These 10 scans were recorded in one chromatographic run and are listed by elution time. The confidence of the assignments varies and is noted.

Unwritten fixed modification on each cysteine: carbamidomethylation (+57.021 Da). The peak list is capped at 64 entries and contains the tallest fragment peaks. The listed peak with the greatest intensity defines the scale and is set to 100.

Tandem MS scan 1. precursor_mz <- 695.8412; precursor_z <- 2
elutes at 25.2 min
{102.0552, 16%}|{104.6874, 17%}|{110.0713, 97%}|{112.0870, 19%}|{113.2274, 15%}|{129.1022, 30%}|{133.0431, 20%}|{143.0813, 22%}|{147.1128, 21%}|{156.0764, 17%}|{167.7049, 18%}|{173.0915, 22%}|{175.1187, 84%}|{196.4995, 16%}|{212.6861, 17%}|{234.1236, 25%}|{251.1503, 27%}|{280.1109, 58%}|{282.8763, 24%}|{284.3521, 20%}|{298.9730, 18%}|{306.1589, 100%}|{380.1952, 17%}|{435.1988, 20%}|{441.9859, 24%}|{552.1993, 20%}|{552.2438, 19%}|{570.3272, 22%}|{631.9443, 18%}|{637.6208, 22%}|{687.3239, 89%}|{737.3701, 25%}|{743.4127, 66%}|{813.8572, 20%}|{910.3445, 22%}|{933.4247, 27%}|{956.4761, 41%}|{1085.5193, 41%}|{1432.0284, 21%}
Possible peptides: not identified
Observed mass: 1389.668 Da

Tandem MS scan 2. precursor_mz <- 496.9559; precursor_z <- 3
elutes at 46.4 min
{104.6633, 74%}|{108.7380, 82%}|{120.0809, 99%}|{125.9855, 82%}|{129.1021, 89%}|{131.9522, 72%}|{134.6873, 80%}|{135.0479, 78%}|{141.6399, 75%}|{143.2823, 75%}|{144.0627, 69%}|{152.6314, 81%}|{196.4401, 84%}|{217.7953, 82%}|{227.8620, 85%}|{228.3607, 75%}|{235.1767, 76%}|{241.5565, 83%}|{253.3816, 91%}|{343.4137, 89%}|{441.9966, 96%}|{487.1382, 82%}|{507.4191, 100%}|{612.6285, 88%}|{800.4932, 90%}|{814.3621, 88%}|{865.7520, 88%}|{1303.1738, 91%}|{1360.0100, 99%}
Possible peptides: no peptide assigned
Observed mass: 1487.846 Da

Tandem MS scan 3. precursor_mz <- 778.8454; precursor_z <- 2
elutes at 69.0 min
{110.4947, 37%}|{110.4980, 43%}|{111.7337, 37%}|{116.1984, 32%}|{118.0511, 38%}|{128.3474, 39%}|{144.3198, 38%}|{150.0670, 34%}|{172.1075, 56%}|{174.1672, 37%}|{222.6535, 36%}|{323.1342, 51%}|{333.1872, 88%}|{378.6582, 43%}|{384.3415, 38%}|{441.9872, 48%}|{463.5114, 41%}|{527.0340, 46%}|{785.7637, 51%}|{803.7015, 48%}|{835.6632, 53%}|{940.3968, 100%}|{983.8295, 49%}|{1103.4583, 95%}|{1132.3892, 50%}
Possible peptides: no peptide assigned
Observed mass: 1555.676 Da

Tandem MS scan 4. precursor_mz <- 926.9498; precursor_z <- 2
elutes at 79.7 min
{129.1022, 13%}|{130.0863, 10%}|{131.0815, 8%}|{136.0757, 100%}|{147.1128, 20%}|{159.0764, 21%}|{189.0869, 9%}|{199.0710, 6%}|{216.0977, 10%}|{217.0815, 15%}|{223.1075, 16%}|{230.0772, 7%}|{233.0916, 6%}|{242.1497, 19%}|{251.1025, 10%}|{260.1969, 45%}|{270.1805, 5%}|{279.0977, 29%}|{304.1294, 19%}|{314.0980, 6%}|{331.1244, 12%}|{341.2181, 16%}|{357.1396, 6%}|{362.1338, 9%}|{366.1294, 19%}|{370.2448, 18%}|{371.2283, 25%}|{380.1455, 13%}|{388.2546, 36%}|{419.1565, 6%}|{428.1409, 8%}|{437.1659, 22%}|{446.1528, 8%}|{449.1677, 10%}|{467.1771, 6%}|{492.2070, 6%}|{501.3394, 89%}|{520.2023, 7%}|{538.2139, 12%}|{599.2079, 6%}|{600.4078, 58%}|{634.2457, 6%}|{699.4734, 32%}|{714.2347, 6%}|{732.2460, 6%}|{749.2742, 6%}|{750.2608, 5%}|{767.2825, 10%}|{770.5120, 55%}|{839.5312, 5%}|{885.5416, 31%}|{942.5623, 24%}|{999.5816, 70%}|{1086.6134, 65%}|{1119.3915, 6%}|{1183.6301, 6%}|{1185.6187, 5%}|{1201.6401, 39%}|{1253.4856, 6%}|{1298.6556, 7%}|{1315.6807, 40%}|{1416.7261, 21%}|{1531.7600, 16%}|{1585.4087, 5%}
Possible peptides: unassigned
Observed mass: 1851.885 Da

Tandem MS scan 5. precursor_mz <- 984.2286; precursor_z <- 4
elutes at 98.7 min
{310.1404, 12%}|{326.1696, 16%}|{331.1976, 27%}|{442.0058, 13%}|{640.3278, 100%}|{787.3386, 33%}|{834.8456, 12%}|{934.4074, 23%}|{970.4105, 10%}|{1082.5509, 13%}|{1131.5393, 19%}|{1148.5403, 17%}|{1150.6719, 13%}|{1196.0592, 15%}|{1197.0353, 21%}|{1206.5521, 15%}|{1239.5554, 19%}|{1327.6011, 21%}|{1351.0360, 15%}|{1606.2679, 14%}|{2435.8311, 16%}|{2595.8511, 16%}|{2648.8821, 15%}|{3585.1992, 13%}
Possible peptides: none found
Observed mass: 3932.885 Da

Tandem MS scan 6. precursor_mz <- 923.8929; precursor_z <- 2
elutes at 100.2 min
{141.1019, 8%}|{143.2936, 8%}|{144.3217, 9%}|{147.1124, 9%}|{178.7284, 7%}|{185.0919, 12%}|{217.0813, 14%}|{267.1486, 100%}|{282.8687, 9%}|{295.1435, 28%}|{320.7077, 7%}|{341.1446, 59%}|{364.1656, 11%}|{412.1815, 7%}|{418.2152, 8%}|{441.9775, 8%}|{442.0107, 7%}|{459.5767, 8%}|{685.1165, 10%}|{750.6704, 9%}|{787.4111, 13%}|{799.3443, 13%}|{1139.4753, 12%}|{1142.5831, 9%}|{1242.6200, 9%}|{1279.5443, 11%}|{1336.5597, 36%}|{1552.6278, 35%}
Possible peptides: none found
Observed mass: 1845.771 Da

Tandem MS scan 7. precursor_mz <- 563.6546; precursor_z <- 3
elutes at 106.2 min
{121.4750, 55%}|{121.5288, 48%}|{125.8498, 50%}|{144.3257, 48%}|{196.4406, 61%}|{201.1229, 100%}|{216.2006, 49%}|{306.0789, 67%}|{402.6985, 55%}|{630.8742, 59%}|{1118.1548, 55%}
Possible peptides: no peptide assigned
Observed mass: 1687.942 Da

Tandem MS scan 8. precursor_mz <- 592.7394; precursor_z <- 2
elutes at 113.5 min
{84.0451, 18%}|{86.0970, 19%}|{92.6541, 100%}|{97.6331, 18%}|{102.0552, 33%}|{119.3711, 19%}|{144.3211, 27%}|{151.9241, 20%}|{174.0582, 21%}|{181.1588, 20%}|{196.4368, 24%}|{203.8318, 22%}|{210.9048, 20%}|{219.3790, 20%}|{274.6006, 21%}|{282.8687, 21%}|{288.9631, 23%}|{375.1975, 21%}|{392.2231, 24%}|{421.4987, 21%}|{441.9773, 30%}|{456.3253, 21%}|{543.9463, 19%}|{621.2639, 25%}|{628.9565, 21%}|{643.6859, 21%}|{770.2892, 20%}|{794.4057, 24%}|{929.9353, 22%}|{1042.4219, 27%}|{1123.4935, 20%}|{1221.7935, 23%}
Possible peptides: no reliable match
Observed mass: 1183.464 Da

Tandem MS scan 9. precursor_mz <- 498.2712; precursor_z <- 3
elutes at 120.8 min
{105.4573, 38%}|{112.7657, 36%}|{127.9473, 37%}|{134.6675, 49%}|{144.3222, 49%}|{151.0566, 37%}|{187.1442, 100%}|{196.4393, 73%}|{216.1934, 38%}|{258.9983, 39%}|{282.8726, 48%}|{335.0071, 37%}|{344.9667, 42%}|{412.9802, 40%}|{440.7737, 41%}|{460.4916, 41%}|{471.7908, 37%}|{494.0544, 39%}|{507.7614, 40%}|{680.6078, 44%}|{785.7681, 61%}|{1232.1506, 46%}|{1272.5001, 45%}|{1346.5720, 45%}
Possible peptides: unidentified
Observed mass: 1491.792 Da

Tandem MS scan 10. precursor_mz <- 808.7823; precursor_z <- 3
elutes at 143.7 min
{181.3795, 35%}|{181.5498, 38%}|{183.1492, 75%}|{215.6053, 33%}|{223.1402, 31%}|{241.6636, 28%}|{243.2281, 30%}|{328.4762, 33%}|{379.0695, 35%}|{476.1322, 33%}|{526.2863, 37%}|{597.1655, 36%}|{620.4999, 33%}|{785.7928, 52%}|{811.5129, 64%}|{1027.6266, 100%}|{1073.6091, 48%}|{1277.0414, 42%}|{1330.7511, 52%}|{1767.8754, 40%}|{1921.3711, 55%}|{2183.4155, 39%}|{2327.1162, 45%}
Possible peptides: unassigned
Observed mass: 2423.325 Da

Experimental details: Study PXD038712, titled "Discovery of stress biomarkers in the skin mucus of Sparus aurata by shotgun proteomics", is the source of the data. Sampled organism(s): Sparus aurata. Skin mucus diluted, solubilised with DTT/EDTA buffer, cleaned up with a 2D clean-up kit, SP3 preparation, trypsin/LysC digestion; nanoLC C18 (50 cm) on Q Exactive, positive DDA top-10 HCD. The sample: material: skin mucus; treatment: hypoxia. The enzyme used for digestion was trypsin. These spectra were measured on Q Exactive.